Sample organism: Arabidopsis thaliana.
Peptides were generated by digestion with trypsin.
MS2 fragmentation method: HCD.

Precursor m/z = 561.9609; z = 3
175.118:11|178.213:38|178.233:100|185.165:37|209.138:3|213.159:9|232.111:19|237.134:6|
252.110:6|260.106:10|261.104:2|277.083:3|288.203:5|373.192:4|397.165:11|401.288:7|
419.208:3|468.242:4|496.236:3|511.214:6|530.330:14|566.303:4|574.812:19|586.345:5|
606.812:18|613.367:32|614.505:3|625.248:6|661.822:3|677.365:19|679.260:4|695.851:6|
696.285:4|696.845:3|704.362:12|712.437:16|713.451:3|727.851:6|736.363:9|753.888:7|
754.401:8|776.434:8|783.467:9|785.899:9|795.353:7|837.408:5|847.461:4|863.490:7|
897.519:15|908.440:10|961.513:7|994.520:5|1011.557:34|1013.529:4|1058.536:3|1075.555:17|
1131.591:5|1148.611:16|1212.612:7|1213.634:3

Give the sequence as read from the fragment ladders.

Precursor neutral mass is 1682.861 Da (m/z 561.9609, charge state 3+).

y series, read from the C-terminus, beginning at water plus a proton (19.018):
y1 175.118: +156.100 = R
y2 288.203: +113.085 = L/I
y3 401.288: +113.085 = L/I
y4 530.330: +129.042 = E
y5 677.365: +147.035 = M(+15.99)
y6 776.434: +99.069 = V
y7 847.461: +71.027 = A
y8 961.513: +114.052 = N
y9 1075.555: +114.042 = N
y10 1212.612: +137.057 = H
Going from the last y ion to the whole peptide (MH+): 471.26 = a gap, not read here

b series, N-terminal residue first, counted from a proton (1.007):
b2 213.159: +212.152 = a gap that may be L/I + V (this step gives no order)
b3 373.192: +160.033 = C(+57.02)
b? 837.408: +464.216 = a gap, not read here
b? 908.440: +71.032 = A

Joining the ladders at b 373.192 and y 1212.612: 99.07 = V

Sequence with mass gaps: [212.152]C[Carbamidomethyl]VHNNAVM[Oxidation]ELLR. Each L may be isoleucine.

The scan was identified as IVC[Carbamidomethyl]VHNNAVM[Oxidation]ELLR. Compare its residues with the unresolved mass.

IV accounts for the 212.152 gap (calc. 212.152).
The whole peptide comes to 1682.860 Da, against 1682.861 measured.

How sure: 99%
Fragment annotation: 185.165 [a2], 1011.557 [y9-CH4SO], 613.367 [y5-CH4SO], 574.812 [y10-CH4SO++], 677.365 [y5], 606.812 [y10++], 1075.555 [y9], 712.437 [y6-CH4SO], 1148.611 [y10-CH4SO], 897.519 [y8-CH4SO], 530.330 [y4], 704.362 [y12-CH4SO++], 175.118 [y1], 397.165 [int(C[Carbamidomethyl]VH)], 908.440 [b8], 736.363 [y12++], 783.467 [y7-CH4SO], 213.159 [b2], 785.899 [y13++], 776.434 [y6], 961.513 [y8], 1212.612 [y10], 401.288 [y3], 727.851 [y12-NH3++], 837.408 [b7], 288.203 [y2], 373.192 [b3], 847.461 [y7], 419.208 [b7++], 1058.536 [y9-NH3], 496.236 [int(VC[Carbamidomethyl]VH)]